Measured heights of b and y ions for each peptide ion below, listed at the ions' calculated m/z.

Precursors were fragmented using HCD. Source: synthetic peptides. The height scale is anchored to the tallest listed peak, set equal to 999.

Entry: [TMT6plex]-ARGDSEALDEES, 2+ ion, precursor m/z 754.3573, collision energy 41
106.05,60 "y1"
235.09,10 "y2"
301.21,10 "b1"
423.22,270 "b6^2"
457.31,20 "b2"
458.74,240 "b7^2"
515.28,140 "b8^2"
572.79,999 "b9^2"
629.36,80 "b4"
637.31,160 "b10^2"
701.84,40 "b11^2"
716.39,10 "b5"
845.43,140 "b6"
916.47,140 "b7"
1029.55,30 "b8"
1144.58,150 "b9"
1273.62,20 "b10"

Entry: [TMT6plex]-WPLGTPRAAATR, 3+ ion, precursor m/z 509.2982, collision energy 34
175.12,360 "y1"
323.19,20 "y6^2"
347.20,30 "y3"
371.72,120 "y7^2"
416.25,420 "b1"
418.24,80 "y4"
450.75,30 "y9^2"
489.28,230 "y5"
507.30,30 "y10^2"
513.30,20 "b2"
519.31,90 "b7^2"
554.83,10 "b8^2"
555.82,999 "y11^2"
590.35,70 "b9^2"
625.86,170 "b10^2"
626.39,190 "b3"
676.39,230 "b11^2"
683.41,220 "b4"
742.43,20 "y7"
784.46,90 "b5"

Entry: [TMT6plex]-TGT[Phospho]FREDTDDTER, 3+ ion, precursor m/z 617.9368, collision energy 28
175.12,200 "y1"
405.21,300 "y3"
436.72,120 "b5^2"
520.24,130 "y4"
558.75,80 "b7^2"
568.74,100 "y9^2"
569.25,70 "b3"
635.26,30 "y5"
642.28,999 "y10^2"
666.79,60 "b9^2"
724.30,130 "b10^2"
736.31,140 "y6"
839.35,70 "b12^2"
851.34,40 "y7"
980.38,70 "y8"

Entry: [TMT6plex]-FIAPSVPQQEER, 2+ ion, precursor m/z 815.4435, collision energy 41
175.12,539 "y1"
304.16,250 "y2"
377.24,999 "b1"
433.20,40 "y3"
490.32,519 "b2"
561.26,40 "y4"
561.36,400 "b3"
658.41,30 "b4"
689.32,20 "y5"
745.44,200 "b5"
786.37,280 "y6"
844.51,80 "b6"
885.44,40 "y7"
972.47,50 "y8"
1069.53,260 "y9"
1140.56,160 "y10"
1253.65,110 "y11"

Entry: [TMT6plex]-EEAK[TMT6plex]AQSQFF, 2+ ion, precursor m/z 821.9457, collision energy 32
166.09,40 "y1"
313.15,80 "y2"
359.21,160 "b1"
488.26,190 "b2"
494.30,140 "b5^2"
558.33,430 "b6^2"
559.29,60 "b3"
601.84,330 "b7^2"
665.87,999 "b8^2"
739.41,509 "b9^2"
916.55,100 "b4"
987.59,80 "b5"
1084.60,80 "y7"
1115.65,90 "b6"
1155.64,130 "y8"
1202.68,60 "b7"
1284.68,110 "y9"
1330.74,30 "b8"

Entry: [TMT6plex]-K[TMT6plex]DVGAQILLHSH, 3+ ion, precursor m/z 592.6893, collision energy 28
156.08,913 "y1"
243.11,571 "y2"
294.22,29 "b1^2"
351.73,342 "b2^2"
380.17,171 "y3"
401.27,57 "b3^2"
429.78,29 "b4^2"
465.29,57 "b5^2"
493.25,57 "y4"
529.32,400 "b6^2"
585.87,742 "b7^2"
606.34,29 "y5"
642.41,999 "b8^2"
698.95,657 "b9^2"
767.48,228 "b10^2"
811.00,257 "b11^2"
1283.81,29 "b8"
1396.89,57 "b9"

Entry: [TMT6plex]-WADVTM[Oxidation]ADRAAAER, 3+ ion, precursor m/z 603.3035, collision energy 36
175.12,909 "y1"
304.16,60 "y2"
337.19,629 "y6^2"
375.20,70 "y3"
394.70,30 "y7^2"
416.25,160 "b1"
430.22,120 "y8^2"
446.24,130 "y4"
487.29,130 "b2"
517.27,290 "y5"
554.26,20 "y10^2"
602.31,999 "b3"
646.32,30 "b9^2"
673.37,130 "y6"
696.83,40 "y13^2"
701.38,360 "b4"
802.43,170 "b5"
949.47,20 "b6"
1135.53,30 "b8"

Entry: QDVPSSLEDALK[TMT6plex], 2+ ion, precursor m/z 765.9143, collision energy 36
244.09,450 "b2"
343.16,230 "b3"
376.28,999 "y1"
489.36,300 "y2"
560.40,639 "y3"
594.84,50 "y9^2"
675.42,430 "y4"
804.47,370 "y5"
917.55,120 "y6"
1004.58,160 "y7"
1091.61,200 "y8"
1188.67,779 "y9"

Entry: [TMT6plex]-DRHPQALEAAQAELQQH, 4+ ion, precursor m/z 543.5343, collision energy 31
156.08,370 "y1"
263.14,10 "y4^2"
284.14,60 "y2"
312.17,10 "b6^3"
345.20,220 "b1"
363.18,20 "y6^2"
392.88,70 "b8^3"
412.19,60 "y3"
416.56,90 "b9^3"
432.24,20 "b5^2"
440.24,60 "b10^3"
467.76,50 "b6^2"
482.93,20 "b11^3"
506.61,20 "b12^3"
524.30,110 "b7^2"
525.28,190 "y4"
588.82,480 "b8^2"
624.34,999 "b9^2"
638.36,10 "b3"
654.32,120 "y5"
659.86,679 "b10^2"
723.89,240 "b11^2"
725.36,180 "y6"
759.40,50 "b12^2"
823.93,50 "b13^2"
853.42,10 "y7"

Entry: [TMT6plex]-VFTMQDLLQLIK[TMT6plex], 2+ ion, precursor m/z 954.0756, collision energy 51
329.24,999 "b1"
376.28,310 "y1"
476.31,529 "b2"
489.36,120 "y2"
577.35,440 "b3"
602.44,30 "y3"
708.40,140 "b4"
836.45,90 "b5"
951.48,470 "b6"
1064.56,30 "b7"

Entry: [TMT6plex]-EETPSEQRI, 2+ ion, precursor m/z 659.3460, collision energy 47
132.10,80 "y1"
288.20,110 "y2"
359.21,669 "b1"
416.26,470 "y3"
488.26,999 "b2"
589.30,929 "b3"
593.80,30 "b8^2"
632.34,20 "y5"
686.36,30 "b4"
729.39,140 "y6"
773.39,210 "b5"
830.44,80 "y7"
902.43,130 "b6"
959.48,50 "y8"

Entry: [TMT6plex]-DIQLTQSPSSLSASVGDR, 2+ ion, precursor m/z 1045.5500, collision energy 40
175.12,430 "y1"
290.15,20 "y2"
345.20,999 "b1"
347.17,60 "y3"
446.24,70 "y4"
458.28,390 "b2"
533.27,70 "y5"
586.34,709 "b3"
604.30,60 "y6"
691.34,70 "y7"
699.42,240 "b4"
800.47,160 "b5"
804.42,50 "y8"
891.45,60 "y9"
928.53,120 "b6"
978.49,40 "y10"
1015.56,110 "b7"
1075.54,230 "y11"
1162.57,130 "y12"
1199.65,10 "b9"
1286.68,10 "b10"
1290.63,60 "y13"
1391.68,150 "y14"
1504.76,100 "y15"
1632.82,50 "y16"
1745.90,80 "y17"
1915.98,20 "b17"

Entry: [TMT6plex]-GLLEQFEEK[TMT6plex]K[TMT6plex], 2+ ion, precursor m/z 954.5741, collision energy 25
287.19,220 "b1"
376.28,879 "y1"
400.28,619 "b2"
513.36,609 "b3"
633.88,420 "y6^2"
642.40,999 "b4"
733.53,959 "y2"
754.94,260 "y8^2"
766.94,619 "b9^2"
770.46,569 "b5"
811.48,390 "y9^2"
862.58,849 "y3"
917.53,440 "b6"
991.62,659 "y4"
1046.57,959 "b7"
1266.75,999 "y6"
1395.79,549 "y7"
1508.87,470 "y8"
1532.87,430 "b9"

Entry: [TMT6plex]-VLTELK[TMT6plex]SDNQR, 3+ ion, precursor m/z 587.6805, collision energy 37
175.12,360 "y1"
303.18,70 "y2"
329.24,430 "b1"
417.22,999 "y3"
442.32,250 "b2"
488.77,50 "y6^2"
532.25,50 "y4"
543.37,150 "b3"
545.31,300 "y7^2"
571.88,350 "b6^2"
609.84,60 "y8^2"
615.40,100 "b7^2"
619.28,140 "y5"
660.36,220 "y9^2"
672.41,430 "b4"
672.91,959 "b8^2"
716.90,519 "y10^2"
729.93,220 "b9^2"
785.50,90 "b5"
793.96,390 "b10^2"
976.54,40 "y6"
1089.62,40 "y7"
1218.66,40 "y8"
1319.71,50 "y9"
1432.80,50 "y10"